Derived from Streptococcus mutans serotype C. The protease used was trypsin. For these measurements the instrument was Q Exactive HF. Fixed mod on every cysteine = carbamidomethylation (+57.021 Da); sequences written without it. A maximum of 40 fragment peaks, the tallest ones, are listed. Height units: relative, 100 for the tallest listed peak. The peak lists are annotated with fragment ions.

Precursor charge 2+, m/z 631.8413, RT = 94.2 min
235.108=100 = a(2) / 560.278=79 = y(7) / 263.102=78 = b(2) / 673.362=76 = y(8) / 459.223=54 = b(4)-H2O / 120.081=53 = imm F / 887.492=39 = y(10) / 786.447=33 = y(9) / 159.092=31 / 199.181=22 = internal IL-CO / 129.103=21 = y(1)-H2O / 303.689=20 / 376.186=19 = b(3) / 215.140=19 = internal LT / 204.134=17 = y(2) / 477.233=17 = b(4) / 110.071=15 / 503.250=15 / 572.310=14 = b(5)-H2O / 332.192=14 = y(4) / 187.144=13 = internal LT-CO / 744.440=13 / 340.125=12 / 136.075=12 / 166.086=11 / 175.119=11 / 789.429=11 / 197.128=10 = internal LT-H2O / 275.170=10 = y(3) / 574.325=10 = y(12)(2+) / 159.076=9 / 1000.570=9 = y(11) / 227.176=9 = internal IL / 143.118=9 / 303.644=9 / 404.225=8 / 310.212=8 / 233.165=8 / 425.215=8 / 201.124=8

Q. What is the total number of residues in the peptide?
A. Peptide length = 13 residues.

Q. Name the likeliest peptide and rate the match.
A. DFLTILGGNGAGK (99%)

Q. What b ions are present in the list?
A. b2, b3 and b4.

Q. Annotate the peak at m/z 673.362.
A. The identity of the m/z 673.362 peak is y(8): the last 8 residues (LGGNGAGK), charge 1+.

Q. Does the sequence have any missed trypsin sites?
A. No missed sites.

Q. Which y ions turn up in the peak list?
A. y2, y3, y4, y7, y8, y9, y10, y11 and y12.